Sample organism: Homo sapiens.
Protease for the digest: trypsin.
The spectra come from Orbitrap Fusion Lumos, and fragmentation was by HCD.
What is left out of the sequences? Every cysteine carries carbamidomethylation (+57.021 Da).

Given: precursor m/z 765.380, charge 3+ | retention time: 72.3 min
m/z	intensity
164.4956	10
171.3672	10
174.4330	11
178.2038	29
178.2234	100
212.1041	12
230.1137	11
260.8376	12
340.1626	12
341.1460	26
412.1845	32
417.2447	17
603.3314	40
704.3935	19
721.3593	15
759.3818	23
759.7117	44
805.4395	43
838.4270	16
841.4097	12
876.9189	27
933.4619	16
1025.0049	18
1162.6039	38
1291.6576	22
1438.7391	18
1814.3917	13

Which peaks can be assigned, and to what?
417.24 [y3 +LER]; 704.39 [y6 +TSV]; 805.44 [y7 +T]; 1162.60 [y9 +DK(gg)]; 1291.66 [y10 +E]; 841.41 [y13++ +DQF]; 876.92 [y14++ +A]; 933.46 [y15++ +L]; 230.11 [b2 +QT]; 212.10 [b2-H2O]; 340.16 [b3-H2O]; 341.15 [b3-NH3]; 412.18 [b4-NH3]; 759.38 [parent-H2O+++]; 759.71 [parent-NH3+++]

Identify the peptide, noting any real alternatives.
QTQALADQFEDK(gg)TTSVLER
Estimated probability: 99%

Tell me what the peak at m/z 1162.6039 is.
The signal at m/z 1162.6039 corresponds to y9, namely the last 9 residues (DKTTSVLER), charge 1+.

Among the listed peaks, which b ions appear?
b2.